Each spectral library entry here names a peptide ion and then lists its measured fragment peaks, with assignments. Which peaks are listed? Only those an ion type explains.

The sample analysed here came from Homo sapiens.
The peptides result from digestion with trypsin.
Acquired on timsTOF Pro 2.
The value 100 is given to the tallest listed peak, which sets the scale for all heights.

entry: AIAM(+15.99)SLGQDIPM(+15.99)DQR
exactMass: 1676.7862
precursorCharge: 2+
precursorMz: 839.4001
peak_list:
  - moz: 303.175
    abundance: 4
    assignment: "y2"
  - moz: 403.205
    abundance: 8
    assignment: "b4"
  - moz: 585.308
    abundance: 5
    assignment: "b6-H2O"
  - moz: 662.290
    abundance: 43
    assignment: "y5"
  - moz: 757.370
    abundance: 4
    assignment: "y6-H2O"
  - moz: 788.410
    abundance: 19
    assignment: "b8"
  - moz: 807.403
    abundance: 4
    assignment: "p-CH4SO++"
  - moz: 875.434
    abundance: 7
    assignment: "a9"
  - moz: 890.394
    abundance: 4
    assignment: "y7"
  - moz: 903.427
    abundance: 4
    assignment: "b9"
  - moz: 998.506
    abundance: 3
    assignment: "b10-H2O"
  - moz: 1016.493
    abundance: 7
    assignment: "b10"
  - moz: 1075.476
    abundance: 7
    assignment: "y9"
  - moz: 1275.603
    abundance: 5
    assignment: "y11"
  - moz: 1422.638
    abundance: 6
    assignment: "y12"
  - moz: 1677.783
    abundance: 100
    assignment: "p"
Reliability: 99%

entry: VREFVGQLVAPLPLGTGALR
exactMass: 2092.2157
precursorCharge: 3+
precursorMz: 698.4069
peak_list:
  - moz: 456.263
    abundance: 5
    assignment: "b8-H2O++"
  - moz: 532.287
    abundance: 9
    assignment: "b4"
  - moz: 574.322
    abundance: 22
    assignment: "y6"
  - moz: 631.346
    abundance: 9
    assignment: "b5"
  - moz: 784.456
    abundance: 100
    assignment: "y8"
  - moz: 816.426
    abundance: 34
    assignment: "b7"
  - moz: 897.548
    abundance: 5
    assignment: "y9"
  - moz: 903.523
    abundance: 7
    assignment: "b18++"
  - moz: 929.508
    abundance: 69
    assignment: "b8"
  - moz: 994.602
    abundance: 93
    assignment: "y10"
  - moz: 1065.628
    abundance: 26
    assignment: "y11"
  - moz: 1099.622
    abundance: 46
    assignment: "b10"
  - moz: 1164.716
    abundance: 8
    assignment: "y12"
  - moz: 1196.686
    abundance: 16
    assignment: "b11"
Reliability: 99%